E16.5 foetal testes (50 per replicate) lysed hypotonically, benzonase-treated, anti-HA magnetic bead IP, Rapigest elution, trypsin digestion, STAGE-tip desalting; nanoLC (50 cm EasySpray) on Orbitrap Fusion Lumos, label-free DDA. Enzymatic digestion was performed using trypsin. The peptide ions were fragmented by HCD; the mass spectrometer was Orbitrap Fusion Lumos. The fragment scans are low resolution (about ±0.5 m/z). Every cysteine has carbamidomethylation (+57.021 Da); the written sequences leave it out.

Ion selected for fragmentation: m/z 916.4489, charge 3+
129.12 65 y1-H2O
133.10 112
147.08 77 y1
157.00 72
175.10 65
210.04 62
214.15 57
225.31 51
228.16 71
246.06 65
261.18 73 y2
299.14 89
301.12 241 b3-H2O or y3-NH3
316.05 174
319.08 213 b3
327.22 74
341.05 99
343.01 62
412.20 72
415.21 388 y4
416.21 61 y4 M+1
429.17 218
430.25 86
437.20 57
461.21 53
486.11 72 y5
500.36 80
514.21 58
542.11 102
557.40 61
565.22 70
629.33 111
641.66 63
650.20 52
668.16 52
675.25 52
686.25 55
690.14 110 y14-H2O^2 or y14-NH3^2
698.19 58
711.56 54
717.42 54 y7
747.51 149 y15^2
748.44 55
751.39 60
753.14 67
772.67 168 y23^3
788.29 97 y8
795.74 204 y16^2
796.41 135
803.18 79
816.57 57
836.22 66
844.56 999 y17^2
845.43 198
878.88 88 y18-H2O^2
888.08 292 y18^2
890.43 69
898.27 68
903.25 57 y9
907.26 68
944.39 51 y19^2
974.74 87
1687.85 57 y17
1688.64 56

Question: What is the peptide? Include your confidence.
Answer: ASCLPAM[+15.9949]LLSPPPGSHVIDACAAPGNK (prob. 98%)

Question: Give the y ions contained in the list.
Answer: y1, y2, y4, y5, y7, y8, y9, y15, y16, y17, y18, y19 and y23.